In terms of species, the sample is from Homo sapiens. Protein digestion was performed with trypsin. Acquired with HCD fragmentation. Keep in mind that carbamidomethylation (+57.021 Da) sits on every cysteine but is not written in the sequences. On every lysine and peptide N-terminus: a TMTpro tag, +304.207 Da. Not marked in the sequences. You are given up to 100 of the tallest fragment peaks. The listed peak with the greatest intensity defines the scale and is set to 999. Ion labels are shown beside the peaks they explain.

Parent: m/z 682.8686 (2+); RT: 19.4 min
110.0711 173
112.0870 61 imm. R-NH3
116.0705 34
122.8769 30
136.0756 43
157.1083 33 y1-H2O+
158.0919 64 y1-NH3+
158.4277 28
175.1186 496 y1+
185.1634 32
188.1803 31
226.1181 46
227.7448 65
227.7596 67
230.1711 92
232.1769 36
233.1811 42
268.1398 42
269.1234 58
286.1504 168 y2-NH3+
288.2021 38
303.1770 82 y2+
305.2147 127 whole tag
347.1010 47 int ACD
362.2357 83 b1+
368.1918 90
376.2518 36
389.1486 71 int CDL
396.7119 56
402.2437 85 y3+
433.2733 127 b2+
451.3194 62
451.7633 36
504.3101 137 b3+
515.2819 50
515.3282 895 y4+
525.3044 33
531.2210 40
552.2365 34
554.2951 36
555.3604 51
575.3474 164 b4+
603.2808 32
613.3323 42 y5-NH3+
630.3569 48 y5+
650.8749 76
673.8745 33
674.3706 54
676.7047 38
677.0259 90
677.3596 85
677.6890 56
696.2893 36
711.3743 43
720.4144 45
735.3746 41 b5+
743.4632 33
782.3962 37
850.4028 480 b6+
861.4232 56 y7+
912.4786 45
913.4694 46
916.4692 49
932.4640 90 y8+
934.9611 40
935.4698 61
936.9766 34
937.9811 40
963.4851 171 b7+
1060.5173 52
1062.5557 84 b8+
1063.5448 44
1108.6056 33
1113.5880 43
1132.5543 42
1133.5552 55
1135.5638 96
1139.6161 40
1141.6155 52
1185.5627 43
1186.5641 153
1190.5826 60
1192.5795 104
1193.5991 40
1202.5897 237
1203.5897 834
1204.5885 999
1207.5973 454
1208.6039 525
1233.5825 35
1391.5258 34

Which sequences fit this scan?
1) GAAACDLVQR (0.99)

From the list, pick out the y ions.
y1, y2, y3, y4, y5, y7 and y8.

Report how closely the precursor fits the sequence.
With a calculated m/z of 682.8674, the error comes to +1.7 ppm.

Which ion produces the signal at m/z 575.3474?
The signal at m/z 575.3474 is annotated b4+: the first 4 residues (GAAA), charge 1+.

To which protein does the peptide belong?
Aldehyde dehydrogenase family 16 member A1 (ALDH16A1, Q8IZ83), residues 346 to 355.